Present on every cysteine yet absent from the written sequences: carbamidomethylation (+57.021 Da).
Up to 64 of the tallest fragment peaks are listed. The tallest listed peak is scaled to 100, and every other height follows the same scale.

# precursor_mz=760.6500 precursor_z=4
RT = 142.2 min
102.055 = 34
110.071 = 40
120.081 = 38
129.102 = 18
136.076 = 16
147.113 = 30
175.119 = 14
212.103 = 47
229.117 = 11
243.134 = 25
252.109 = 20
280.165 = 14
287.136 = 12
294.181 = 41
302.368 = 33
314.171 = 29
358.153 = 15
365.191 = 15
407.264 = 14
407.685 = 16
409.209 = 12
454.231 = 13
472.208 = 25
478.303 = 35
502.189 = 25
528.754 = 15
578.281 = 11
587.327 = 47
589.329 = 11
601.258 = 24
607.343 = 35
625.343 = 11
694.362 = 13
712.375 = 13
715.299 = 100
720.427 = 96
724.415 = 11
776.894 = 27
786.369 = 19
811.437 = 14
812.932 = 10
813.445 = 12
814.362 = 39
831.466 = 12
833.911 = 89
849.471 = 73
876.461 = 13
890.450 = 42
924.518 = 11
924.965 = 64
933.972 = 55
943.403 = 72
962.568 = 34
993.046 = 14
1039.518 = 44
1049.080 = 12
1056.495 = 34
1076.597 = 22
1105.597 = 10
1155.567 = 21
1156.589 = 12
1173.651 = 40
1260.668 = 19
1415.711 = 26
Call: DRDDVNVEIVFLHNISPNLELEALFK [secure, 99%]
PTMs: none
Precursor error: -0.1 ppm
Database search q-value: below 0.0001
Matched peaks:
102.055 = 34 imm. E
110.071 = 40 imm. H
120.081 = 38 imm. F
129.102 = 18 y1-H2O
136.076 = 16 none
147.113 = 30 y1
175.119 = 14 none
212.103 = 47 int. PN
229.117 = 11 int. VE
243.134 = 25 int. EI
252.109 = 20 int. HN
280.165 = 14 none
287.136 = 12 none
294.181 = 41 y2
302.368 = 33 none
314.171 = 29 int. LEA
358.153 = 15 b6(2+)
365.191 = 15 int. LHN
407.264 = 14 y3
407.685 = 16 b7(2+)
409.209 = 12 none
454.231 = 13 int. PNLE
472.208 = 25 b8(2+)
478.303 = 35 y4
502.189 = 25 b4
528.754 = 15 b9(2+)
578.281 = 11 b10(2+)
587.327 = 47 y10(2+)
589.329 = 11 y5-H2O
601.258 = 24 b5
607.343 = 35 y5
625.343 = 11 none
694.362 = 13 none
712.375 = 13 none
715.299 = 100 b6
720.427 = 96 y6
724.415 = 11 none
776.894 = 27 b13(2+)
786.369 = 19 a7
811.437 = 14 none
812.932 = 10 y14(2+)
813.445 = 12 y14(2+) isotope
814.362 = 39 b7
831.466 = 12 y7-H2O
833.911 = 89 b14(2+)
849.471 = 73 y7
876.461 = 13 none
890.450 = 42 b15(2+)
924.518 = 11 none
924.965 = 64 b16-H2O(2+)
933.972 = 55 b16(2+)
943.403 = 72 b8
962.568 = 34 y8
993.046 = 14 none
1039.518 = 44 b18(2+)
1049.080 = 12 y18(2+)
1056.495 = 34 b9
1076.597 = 22 y9
1105.597 = 10 none
1155.567 = 21 b10
1156.589 = 12 b10 isotope
1173.651 = 40 y10
1260.668 = 19 y11
1415.711 = 26 b12

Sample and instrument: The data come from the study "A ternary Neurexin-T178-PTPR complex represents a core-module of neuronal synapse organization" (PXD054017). Organisms in this study: Mus musculus and Rattus norvegicus. Sample conditions: material: brain membrane fraction; treatment: none (input membranes); method: Q Exactive HF-X, HCD top25. For digestion, trypsin was used. The fragmentation method was HCD.